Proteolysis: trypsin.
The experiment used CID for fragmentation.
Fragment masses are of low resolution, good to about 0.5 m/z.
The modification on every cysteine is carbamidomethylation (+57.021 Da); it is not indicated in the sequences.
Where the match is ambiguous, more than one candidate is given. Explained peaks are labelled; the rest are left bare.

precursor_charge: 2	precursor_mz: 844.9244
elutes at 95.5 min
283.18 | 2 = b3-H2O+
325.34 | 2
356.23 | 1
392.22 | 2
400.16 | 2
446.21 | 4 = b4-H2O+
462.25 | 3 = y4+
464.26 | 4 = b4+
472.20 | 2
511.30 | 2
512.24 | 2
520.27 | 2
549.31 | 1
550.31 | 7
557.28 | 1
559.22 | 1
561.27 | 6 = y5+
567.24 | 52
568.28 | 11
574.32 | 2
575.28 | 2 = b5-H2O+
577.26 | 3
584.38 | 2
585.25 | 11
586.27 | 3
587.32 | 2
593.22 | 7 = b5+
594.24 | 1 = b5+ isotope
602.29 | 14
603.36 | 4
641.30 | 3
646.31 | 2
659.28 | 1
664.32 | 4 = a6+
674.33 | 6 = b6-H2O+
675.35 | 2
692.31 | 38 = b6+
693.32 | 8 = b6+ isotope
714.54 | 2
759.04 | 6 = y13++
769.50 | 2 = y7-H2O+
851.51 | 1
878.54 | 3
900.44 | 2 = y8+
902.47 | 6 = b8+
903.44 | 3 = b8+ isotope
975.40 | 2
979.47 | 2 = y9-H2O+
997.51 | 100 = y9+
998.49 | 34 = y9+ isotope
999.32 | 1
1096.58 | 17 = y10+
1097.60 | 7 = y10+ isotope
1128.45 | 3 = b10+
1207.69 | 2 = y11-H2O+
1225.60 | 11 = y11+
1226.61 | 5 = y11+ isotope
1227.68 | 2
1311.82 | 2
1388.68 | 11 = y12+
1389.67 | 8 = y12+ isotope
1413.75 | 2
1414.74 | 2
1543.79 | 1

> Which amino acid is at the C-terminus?
K, that is, lysine.

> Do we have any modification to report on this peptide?
No modifications to list.

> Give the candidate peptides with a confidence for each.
{"DGKYEVPLPEVGEEK": 0.99}